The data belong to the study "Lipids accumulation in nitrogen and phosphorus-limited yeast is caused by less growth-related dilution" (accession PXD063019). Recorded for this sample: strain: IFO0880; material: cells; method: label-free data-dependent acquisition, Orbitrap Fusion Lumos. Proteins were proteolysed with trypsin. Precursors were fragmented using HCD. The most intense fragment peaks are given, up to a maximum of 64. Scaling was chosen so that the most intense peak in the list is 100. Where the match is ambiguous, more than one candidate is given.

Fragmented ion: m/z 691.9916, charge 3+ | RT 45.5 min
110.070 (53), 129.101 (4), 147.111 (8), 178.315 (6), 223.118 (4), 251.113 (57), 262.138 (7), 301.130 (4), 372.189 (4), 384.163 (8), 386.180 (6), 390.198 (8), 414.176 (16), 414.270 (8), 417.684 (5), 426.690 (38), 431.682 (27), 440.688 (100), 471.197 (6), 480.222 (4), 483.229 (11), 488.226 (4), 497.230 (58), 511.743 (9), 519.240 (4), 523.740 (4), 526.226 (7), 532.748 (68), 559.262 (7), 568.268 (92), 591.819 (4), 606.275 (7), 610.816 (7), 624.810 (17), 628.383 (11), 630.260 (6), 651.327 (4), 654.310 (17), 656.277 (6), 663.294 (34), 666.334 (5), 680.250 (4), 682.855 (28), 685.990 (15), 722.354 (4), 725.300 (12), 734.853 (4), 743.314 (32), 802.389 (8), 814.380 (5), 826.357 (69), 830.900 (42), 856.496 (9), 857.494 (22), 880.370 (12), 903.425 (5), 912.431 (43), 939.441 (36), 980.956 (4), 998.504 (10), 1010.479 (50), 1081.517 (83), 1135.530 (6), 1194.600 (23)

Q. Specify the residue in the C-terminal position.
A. The residue is lysine (K).

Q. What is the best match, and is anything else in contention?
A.
1. (+42.01)-AHYGGGASHLAAIYGSEQDK	0.99

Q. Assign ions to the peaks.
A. 110.070 Imm-H, 129.101 y(1)-H2O, 147.111 y(1), 223.118 a(2), 251.113 b(2), 262.138 y(2), 301.130 HY internal, 372.189 y(3)-H2O, 386.180 a(3), 390.198 y(3), 414.176 b(3), 431.682 b(9)-H2O++, 440.688 b(9)++, 471.197 b(4), 488.226 b(10)-H2O++, 497.230 b(10)++, 519.240 y(4), 523.740 b(11)-H2O++, 532.748 b(11)++, 559.262 b(12)-H2O++, 568.268 b(12)++, 606.275 y(5), 624.810 b(13)++, 654.310 y(19)+++, 656.277 b(7), 663.294 y(6), 666.334 y(12)++, 685.990 prec-H2O+++, 725.300 b(8)-H2O, 734.853 b(15)++, 743.314 b(8), 802.389 y(16)++, 826.357 y(7), 830.900 y(17)++, 880.370 b(9), 903.425 y(18)-H2O++, 912.431 y(18)++, 939.441 y(8), 980.956 y(19)++, 1010.479 y(9), 1081.517 y(10), 1135.530 b(12), 1194.600 y(11)